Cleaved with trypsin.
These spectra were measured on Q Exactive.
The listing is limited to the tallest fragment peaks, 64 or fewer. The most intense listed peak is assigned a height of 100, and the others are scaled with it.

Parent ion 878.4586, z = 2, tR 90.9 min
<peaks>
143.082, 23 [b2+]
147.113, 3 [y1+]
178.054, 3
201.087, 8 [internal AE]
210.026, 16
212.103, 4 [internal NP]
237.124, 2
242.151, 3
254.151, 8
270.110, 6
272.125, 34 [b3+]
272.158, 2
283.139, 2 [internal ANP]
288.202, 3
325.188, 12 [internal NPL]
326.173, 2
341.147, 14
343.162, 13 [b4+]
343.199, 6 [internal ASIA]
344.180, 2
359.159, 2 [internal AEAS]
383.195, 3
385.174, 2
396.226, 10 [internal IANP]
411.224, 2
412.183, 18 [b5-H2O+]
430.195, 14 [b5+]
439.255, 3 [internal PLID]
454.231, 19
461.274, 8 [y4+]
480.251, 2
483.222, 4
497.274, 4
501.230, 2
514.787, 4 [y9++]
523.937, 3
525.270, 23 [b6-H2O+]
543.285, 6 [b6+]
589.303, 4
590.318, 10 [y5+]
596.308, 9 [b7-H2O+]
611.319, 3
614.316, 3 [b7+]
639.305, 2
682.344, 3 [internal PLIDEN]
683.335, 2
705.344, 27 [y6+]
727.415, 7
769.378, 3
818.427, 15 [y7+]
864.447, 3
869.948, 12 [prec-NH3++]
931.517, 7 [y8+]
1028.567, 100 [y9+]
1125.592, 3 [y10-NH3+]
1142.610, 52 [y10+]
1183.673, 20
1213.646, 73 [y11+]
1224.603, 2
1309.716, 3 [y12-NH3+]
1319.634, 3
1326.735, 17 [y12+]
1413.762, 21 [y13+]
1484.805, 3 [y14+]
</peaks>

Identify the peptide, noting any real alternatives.
  AAEASIANPLIDENSIK (confidence 99%)